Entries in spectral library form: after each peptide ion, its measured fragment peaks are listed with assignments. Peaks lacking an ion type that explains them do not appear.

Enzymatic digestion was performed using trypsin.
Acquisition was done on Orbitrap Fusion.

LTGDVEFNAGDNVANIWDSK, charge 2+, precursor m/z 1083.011
[234.143, 25] = y(2)
[274.103, 22] = int. TGD
[349.173, 35] = y(3)
[535.252, 100] = y(4)
[762.379, 49] = b(7)
[833.412, 63] = y(7)
[859.380, 22] = b(8)-NH3
[947.453, 23] = b(9)
[1161.559, 22] = y(10)
[1218.577, 85] = y(11)
[1289.601, 55] = y(12)
[1403.651, 59] = b(14)
[1550.726, 56] = y(14)
[1679.763, 23] = y(15)
Confidence: very strong

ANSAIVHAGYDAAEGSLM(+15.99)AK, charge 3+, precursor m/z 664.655
[169.060, 16] = b(2)-NH3
[186.087, 26] = b(2)
[201.086, 11] = int. AE
[326.146, 12] = b(4)-H2O
[327.131, 11] = b(4)-NH3
[365.186, 19] = y(3)
[478.268, 9] = y(4)
[541.258, 13] = b(11)-H2O 2+
[550.264, 9] = b(11) 2+
[558.326, 22] = y(6)-CH4SO
[565.299, 15] = y(5)
[577.276, 12] = b(12)-NH3 2+
[577.767, 9] = y(11)-NH3 2+
[612.306, 10] = b(13)-H2O 2+
[622.324, 100] = y(6)
[687.366, 22] = y(7)-CH4SO
[718.829, 22] = y(14) 2+
[733.349, 13] = y(7)-H2O
[751.366, 52] = y(7)
[758.404, 15] = y(8)-CH4SO
[768.369, 12] = y(15) 2+
[822.409, 39] = y(8)
[824.905, 19] = y(16) 2+
[828.423, 10] = y(17)-CH4SO 2+
[860.416, 16] = y(17) 2+
[871.937, 14] = y(18)-CH4SO 2+
[893.438, 16] = y(9)
[894.924, 11] = y(18)-H2O 2+
[903.934, 33] = y(18) 2+
[914.436, 14] = b(19)-H2O 2+
[1082.495, 10] = b(11)-NH3
[1099.509, 11] = b(11)
[1170.552, 20] = b(12)
[1228.553, 14] = y(12)
[1299.578, 12] = y(13)
Confidence: very strong